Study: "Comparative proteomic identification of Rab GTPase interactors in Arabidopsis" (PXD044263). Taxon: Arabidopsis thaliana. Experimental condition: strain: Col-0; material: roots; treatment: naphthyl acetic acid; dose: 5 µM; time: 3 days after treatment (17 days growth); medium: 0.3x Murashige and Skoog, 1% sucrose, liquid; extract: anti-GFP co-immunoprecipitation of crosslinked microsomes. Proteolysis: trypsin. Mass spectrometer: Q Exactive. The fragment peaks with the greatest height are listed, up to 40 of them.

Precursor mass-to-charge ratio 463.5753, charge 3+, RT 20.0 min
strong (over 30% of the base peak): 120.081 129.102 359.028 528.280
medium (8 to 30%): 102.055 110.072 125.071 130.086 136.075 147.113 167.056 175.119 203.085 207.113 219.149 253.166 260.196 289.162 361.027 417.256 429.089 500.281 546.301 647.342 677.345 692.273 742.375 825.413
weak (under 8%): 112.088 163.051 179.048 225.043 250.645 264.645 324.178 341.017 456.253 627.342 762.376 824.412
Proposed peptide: LREEVDTEKNR
Conf.: 0.99
Other possibilities: none found
Formula: C56H97N19O22 | Calculated mass: 1387.7056 Da | Intensity explained: 34% | Bonds covered: 7 of 10 | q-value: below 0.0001 | Observed mass: 1387.704 Da | Residues the ladder does not order: L1-E4
Assigned peaks: 528.280 (b4); 417.256 (y3); 742.375 (b6); 289.162 (y2); 546.301 (y4); 175.119 (y1); 102.055 (imm E); 647.342 (y5); 500.281 (a4); 253.166 (b2-NH3); 825.413 (b7-H2O); 762.376 (y6); 627.342 (b5); 324.178 (y5++); 112.088 (imm R-NH3); 264.645 (b4++)